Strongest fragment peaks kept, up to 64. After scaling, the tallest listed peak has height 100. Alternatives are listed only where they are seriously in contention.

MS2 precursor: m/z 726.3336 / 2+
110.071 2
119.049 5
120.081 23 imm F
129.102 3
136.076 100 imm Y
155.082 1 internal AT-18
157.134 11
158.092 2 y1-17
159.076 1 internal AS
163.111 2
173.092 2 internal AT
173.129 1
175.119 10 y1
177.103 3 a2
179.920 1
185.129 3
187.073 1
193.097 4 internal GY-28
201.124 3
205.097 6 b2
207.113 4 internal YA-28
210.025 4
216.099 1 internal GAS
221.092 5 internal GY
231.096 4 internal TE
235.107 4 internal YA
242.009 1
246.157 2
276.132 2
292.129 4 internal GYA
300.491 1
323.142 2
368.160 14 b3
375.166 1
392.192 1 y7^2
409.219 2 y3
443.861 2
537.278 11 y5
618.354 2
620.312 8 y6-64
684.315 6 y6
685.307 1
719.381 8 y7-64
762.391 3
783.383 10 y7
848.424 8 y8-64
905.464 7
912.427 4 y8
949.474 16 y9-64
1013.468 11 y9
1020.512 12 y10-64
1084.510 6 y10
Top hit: FGYATEVM(ox)GASFR [0.99]
Modifications: oxidation on M8
Elemental formula: C65H94N16O20S
Mass error: -1.7 ppm
Explained intensity: 83%
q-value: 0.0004
Precursor neutral mass: 1450.653 Da
Order not fixed by the main ion series: F1-G2, G9-A10, S11-F12

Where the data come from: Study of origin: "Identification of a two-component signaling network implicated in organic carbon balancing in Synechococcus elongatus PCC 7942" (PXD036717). Sample from Synechococcus elongatus PCC 7942 = FACHB-805. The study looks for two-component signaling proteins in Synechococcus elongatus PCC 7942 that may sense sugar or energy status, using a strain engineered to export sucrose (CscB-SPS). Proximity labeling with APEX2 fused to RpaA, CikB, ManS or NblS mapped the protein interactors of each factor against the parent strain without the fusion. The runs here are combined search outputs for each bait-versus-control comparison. Sample details: strain: PCC 7942; material: cells; genotype: sucrose export strain (CscB-SPS); extract: streptavidin-enriched biotinylated proteins; comparison: ManS-APEX2 bait versus parent strain without fusion. The protease here was trypsin. What were the spectra measured on? Q Exactive. Peaks come from MaxQuant's processed lists, in which most multiply charged fragments are given as 1+.